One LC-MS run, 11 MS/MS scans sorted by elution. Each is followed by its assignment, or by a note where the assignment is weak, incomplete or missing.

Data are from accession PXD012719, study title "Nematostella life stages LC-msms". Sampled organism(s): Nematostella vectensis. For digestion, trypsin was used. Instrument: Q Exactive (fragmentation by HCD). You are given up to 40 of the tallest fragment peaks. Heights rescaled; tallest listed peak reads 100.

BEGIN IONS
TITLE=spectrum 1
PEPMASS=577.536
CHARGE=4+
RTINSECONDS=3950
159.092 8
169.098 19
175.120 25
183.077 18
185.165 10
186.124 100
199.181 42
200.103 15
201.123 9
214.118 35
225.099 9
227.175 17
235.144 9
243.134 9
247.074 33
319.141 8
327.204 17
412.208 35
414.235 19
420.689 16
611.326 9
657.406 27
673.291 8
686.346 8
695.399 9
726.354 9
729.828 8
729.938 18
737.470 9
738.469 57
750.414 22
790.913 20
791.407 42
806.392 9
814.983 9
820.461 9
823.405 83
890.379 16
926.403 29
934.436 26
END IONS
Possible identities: {"NVIIWGNHSATQYPDVNH(+57.02)GK": "doubtful, 35%", "other": "leaning, 65%"}
Precursor neutral mass: 2306.115 Da
Fragment ions: 186.12 = a2, 823.41 = y7, 199.18 = int. II-CO, 791.41 = b14++, 412.21 = y7++, 214.12 = b2, 934.44 = y16++, 327.20 = b3, 227.18 = int. II, 225.10 = int. HS, 726.35 = y6, 611.33 = y5, 806.39 = y7-NH3, 159.09 = Imm-W

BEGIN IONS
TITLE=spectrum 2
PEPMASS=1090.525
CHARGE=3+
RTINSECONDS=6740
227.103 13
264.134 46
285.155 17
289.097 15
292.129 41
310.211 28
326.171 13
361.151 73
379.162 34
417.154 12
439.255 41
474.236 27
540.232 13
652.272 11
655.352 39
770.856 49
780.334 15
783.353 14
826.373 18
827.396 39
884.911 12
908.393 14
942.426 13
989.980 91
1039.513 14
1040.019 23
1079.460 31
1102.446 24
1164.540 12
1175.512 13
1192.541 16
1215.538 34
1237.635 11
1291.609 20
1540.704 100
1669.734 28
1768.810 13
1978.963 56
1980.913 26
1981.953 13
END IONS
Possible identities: {"(+57.02)-YASIC(+57.02)QQNGLVPIVEPEVLC(+57.02)DGDHTLER": "leaning, 75%", "other": "doubtful, 25%"}
Precursor neutral mass: 3268.553 Da
Fragment ions: 1540.70 = y13, 989.98 = y17++, 361.15 = b3-H2O, 1978.96 = y17, 770.86 = y13++, 264.13 = a2, 292.13 = b2, 439.26 = int. PIVE, 655.35 = y5, 827.40 = y7, 379.16 = b3, 1215.54 = y10, 1079.46 = b9, 1669.73 = y14, 310.21 = int. LVP, 474.24 = b4-H2O, 1040.02 = y18++ M+1, 1291.61 = b11, 826.37 = y14-H2O++, 285.16 = int. NGL, 1192.54 = b10, 780.33 = b6, 289.10 = int. C(+57.02)Q, 908.39 = b7, 1039.51 = y18++, 227.10 = int. EP, 942.43 = y8, 1768.81 = y15, 1175.51 = b10-NH3, 326.17 = int. VEP, 417.15 = int. C(+57.02)QQ, 884.91 = y15++, 1164.54 = a10, 652.27 = b5

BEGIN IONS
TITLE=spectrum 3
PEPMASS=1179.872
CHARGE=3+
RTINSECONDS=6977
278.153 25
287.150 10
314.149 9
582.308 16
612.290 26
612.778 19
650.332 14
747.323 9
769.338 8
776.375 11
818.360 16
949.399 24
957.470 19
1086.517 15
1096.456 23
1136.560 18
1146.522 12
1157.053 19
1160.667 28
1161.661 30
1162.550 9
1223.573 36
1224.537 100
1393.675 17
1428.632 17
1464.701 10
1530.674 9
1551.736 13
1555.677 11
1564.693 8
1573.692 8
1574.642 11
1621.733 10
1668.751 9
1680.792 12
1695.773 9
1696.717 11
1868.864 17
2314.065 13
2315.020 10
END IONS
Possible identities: no peptide assigned
Precursor neutral mass: 3536.594 Da

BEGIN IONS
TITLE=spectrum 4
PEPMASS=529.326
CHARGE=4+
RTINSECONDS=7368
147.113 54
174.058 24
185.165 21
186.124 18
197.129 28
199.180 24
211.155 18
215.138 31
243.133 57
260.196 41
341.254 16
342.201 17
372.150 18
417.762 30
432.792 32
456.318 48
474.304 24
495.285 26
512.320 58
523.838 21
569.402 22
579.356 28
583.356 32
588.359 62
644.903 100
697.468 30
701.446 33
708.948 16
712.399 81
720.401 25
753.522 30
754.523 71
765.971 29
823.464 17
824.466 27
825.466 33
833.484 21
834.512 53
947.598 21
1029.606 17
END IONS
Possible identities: {"KVINGAEILEVLHQLPVIK via the M+1 peak": "confident, 99%"}
Elemental formula: C98H169N25O26
Precursor neutral mass: 2113.275 Da (M+1 peak)
Fragment ions: 644.90 = y11++, 712.40 = b7, 588.36 = y10++, 512.32 = b5, 243.13 = int. EI, 147.11 = y1, 834.51 = y7, 456.32 = y4, 260.20 = y2, 701.45 = y12++, 583.36 = b6, 215.14 = int. EI-CO, 417.76 = y7++, 697.47 = y6, 765.97 = y13++, 197.13 = int. PV, 579.36 = y10-H2O++, 474.30 = y8++, 569.40 = y5, 947.60 = y8, 523.84 = y9++, 372.15 = int. NGAE, 342.20 = int. LEV, 341.25 = b3

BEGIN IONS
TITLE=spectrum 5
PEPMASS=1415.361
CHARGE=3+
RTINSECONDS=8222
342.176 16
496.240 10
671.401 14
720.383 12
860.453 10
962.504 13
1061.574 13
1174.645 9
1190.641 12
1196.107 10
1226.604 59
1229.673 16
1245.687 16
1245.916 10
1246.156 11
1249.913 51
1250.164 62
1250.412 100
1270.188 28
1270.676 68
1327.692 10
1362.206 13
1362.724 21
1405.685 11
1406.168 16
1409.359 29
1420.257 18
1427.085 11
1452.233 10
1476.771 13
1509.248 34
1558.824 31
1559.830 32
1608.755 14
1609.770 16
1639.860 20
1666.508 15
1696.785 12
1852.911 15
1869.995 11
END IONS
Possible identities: {"EGAMSRPFGVALLFGGFDEKGPQLFHLDPSGTFIQYDAK via the M+1 peak": "tentative, 50%", "EGAMSRPFGVALLFGGFDEKGPQ(+0.98)LFHLDPSGTFIQYDAK": "doubtful, 10%", "other": "tentative, 40%"}
Precursor neutral mass: 4243.061 Da (M+1 peak)
Fragment ions, taking the likeliest candidate: 1226.60 = y11, 1509.25 = b28++, 1409.36 = parent-NH3+++, 1852.91 = b18, 1476.77 = b14, 496.24 = y4, 1196.11 = y21++

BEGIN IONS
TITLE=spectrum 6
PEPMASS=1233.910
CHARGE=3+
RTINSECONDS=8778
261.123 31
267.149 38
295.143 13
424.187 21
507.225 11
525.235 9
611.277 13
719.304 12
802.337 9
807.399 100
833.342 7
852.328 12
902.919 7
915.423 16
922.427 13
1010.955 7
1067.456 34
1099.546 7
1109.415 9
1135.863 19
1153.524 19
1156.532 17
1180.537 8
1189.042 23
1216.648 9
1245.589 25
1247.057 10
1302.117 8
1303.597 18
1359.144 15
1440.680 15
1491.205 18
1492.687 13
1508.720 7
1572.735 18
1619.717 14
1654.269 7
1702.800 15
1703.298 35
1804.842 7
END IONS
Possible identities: {"FFPYYTYNILAGLDSEGKGC(+57.02)VFSFDPVGSYER via the M+1 peak": "confident, 99%"}
Elemental formula: C173H240N38O51S
Precursor neutral mass: 3698.708 Da (M+1 peak)
Fragment ions: 807.40 = y7, 267.15 = a2, 1703.30 = y30++ M+1, 261.12 = int. PY, 1245.59 = y23++, 1189.04 = y22++, 424.19 = int. PYY, 1153.52 = y21++, 1491.21 = y27++, 1572.74 = y28++, 1303.60 = y11, 1156.53 = y10, 1359.14 = y25++, 1702.80 = y30++, 1440.68 = y26++, 1619.72 = y14, 922.43 = y8, 611.28 = y5, 295.14 = b2, 802.34 = int. PYYTYN, 525.24 = int. PYYT, 1180.54 = y22-NH3++, 1302.12 = y24++, 1654.27 = y29++, 1010.96 = y18++, 1804.84 = y16, 902.92 = y16++

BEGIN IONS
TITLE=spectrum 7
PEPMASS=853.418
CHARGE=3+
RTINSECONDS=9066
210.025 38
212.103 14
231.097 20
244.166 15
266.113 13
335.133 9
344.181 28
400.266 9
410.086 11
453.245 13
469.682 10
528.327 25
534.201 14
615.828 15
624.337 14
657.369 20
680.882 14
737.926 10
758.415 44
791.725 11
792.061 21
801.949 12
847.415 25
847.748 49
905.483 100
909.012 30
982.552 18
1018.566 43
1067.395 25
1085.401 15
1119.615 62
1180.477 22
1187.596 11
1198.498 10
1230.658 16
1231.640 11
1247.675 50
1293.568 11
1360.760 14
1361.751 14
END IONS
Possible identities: {"NAGATC(+57.02)YMNSVIQQLFMIPELR via the M+2 peak": "tentative, 45%", "other": "tentative, 55%"}
Precursor neutral mass: 2557.232 Da (M+2 peak)
Fragment ions: 905.48 = y7, 758.42 = y6, 1018.57 = y8, 453.25 = y7++

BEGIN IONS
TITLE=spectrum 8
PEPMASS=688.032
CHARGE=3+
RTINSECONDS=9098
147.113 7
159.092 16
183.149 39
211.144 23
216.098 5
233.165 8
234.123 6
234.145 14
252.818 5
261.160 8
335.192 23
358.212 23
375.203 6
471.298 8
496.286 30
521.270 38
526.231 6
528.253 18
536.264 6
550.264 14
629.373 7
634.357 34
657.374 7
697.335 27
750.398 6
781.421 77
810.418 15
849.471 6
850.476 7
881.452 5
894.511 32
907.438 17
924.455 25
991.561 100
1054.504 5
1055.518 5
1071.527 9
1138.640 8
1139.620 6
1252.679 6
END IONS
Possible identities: {"(+43.01)-KYSQFINFPIFLWTSK": "leaning, 80%", "other": "doubtful, 20%"}
Precursor neutral mass: 2061.074 Da
Fragment ions: 991.56 = y8, 781.42 = y6, 183.15 = int. PI-CO, 521.27 = y4, 634.36 = y5, 894.51 = y7, 496.29 = y8++, 697.34 = b5, 924.46 = b7, 335.19 = y3, 358.21 = int. FPI, 211.14 = int. PI, 907.44 = b7-NH3, 159.09 = y3-H2O++, 810.42 = b6, 550.26 = b4, 234.15 = y2, 1071.53 = b8, 261.16 = int. FI, 233.17 = int. FI-CO, 471.30 = int. PIFL, 1138.64 = y9, 657.37 = int. PIFLW, 147.11 = y1, 526.23 = int. YSQF, 1252.68 = y10, 536.26 = b8++, 375.20 = int. FIN, 1054.50 = b8-NH3, 216.10 = int. SQ

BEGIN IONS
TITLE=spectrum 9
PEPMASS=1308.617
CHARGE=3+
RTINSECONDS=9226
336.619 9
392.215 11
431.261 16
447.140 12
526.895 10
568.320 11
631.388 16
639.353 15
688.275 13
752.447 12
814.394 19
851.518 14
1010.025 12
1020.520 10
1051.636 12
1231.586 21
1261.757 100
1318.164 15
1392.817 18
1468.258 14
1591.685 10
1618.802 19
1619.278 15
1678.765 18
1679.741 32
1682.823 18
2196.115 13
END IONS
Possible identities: {"SDEDLGAGDQGLMFGYATDETDELMPLTVVLAHGLNK via the M+1 peak": "leaning, 65%", "SDEDLGAGDQ(+0.98)GLMFGYATDETDELMPLTVVLAHGLNK": "doubtful, 25%"}
Precursor neutral mass: 3922.829 Da (M+1 peak)
Fragment ions, taking the likeliest candidate: 1261.76 = y12, 1392.82 = y13, 431.26 = y4, 631.39 = y12++, 639.35 = y6, 851.52 = y8, 1468.26 = y27++, 688.28 = b7, 2196.12 = y20, 752.45 = y7, 447.14 = b4, 1051.64 = y10, 568.32 = y5

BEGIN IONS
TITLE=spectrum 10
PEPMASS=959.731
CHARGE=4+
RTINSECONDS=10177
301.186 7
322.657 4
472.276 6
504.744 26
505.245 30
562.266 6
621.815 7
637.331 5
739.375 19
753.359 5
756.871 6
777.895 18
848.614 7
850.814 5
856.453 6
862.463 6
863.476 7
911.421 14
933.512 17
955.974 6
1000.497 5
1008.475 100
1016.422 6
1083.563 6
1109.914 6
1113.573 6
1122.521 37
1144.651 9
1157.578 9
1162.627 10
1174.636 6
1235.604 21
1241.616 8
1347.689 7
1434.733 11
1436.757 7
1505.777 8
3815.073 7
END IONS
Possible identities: {"IELWNQAEKELEAALN(+0.98)GFGQAWVLNPGDGAFYGPK via the M+2 peak": "leaning, 75%", "IELWNQAEKELEAALNGFGQAWVLNPGDGAFYGPK via the M+3 peak": "doubtful, 15%"}
Precursor neutral mass: 3834.895 Da (M+2 peak)
Fragment ions, taking the likeliest candidate: 1008.48 = y10, 1122.52 = y11, 505.25 = y10++ M+1, 504.74 = y10++, 1235.60 = y12, 739.38 = y7, 777.90 = b13++, 911.42 = y9, 1157.58 = b21++, 1241.62 = b10, 301.19 = y3, 1347.69 = b24-H2O++, 955.97 = b17++

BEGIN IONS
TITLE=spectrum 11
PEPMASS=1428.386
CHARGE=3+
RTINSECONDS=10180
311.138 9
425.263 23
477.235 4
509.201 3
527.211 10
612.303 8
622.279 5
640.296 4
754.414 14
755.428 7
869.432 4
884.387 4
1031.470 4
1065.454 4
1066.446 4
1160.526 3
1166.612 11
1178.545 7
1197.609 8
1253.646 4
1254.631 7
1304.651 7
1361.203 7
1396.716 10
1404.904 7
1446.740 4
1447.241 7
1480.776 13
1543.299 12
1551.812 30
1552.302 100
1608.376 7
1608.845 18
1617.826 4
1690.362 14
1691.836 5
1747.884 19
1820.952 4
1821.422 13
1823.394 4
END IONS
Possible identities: {"YFTDLFDYLPLTALVDN(+0.98)QIFC(+57.02)LHGGLSPSIDTLDHIR via the M+2 peak": "leaning, 70%", "YFTDLFDYLPLTALVDNQ(+0.98)IFC(+57.02)LHGGLSPSIDTLDHIR via the M+2 peak": "doubtful, 20%"}
Precursor neutral mass: 4282.136 Da (M+2 peak)
Fragment ions, taking the likeliest candidate: 1552.30 = y28++, 425.26 = y3, 1747.88 = y31++, 1608.85 = y29++, 754.41 = y6, 1690.36 = y30++, 1480.78 = y14, 1821.42 = y32++, 1543.30 = y28-H2O++, 1166.61 = y10, 527.21 = b4, 1396.72 = y25++, 311.14 = b2, 1197.61 = y21++, 612.30 = a5, 1447.24 = y26++, 1178.55 = b9, 1361.20 = y24++, 1304.65 = y23++, 622.28 = b5-H2O, 477.24 = int. FTDL, 1617.83 = y15, 869.43 = y7, 640.30 = b5, 1253.65 = y11, 1065.45 = b8, 884.39 = b7-H2O, 1160.53 = b9-H2O, 509.20 = b4-H2O